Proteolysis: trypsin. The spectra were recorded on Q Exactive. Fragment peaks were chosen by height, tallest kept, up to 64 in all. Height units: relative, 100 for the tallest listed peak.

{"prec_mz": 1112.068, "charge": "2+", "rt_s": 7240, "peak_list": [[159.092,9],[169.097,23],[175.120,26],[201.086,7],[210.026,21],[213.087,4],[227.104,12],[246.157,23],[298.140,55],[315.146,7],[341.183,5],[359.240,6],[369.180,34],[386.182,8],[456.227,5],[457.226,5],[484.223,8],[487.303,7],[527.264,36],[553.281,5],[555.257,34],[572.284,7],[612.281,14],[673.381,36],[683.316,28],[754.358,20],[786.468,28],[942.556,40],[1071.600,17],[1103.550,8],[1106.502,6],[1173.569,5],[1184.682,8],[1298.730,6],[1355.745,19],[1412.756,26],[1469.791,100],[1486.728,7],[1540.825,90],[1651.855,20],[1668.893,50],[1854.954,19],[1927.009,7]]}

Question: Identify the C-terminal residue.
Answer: R, that is, arginine.

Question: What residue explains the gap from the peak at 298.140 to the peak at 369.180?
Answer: That is a gap of 71.040, so it matches alanine (A) (residue mass 71.037).

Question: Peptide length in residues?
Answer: The peptide has 21 residues.

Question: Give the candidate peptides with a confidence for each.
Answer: APEAWQAGGGNLEGVIWQIAR (99%)

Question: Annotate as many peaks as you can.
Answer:
mz,ion
159.092,imm(W)
169.097,b2
175.120,y1
201.086,int EA
227.104,int PE
246.157,y2
298.140,b3
315.146,int WQ
341.183,a4
359.240,y3
369.180,b4
386.182,int AWQ
484.223,int PEAW
487.303,y4
527.264,a5
555.257,b5
612.281,int PEAWQ
673.381,y5
683.316,b6
754.358,b7
786.468,y6
942.556,y8
1071.600,y9
1103.550,precursor-NH3²⁺
1184.682,y10
1298.730,y11
1355.745,y12
1412.756,y13
1469.791,y14
1540.825,y15
1651.855,y16-NH3
1668.893,y16
1854.954,y17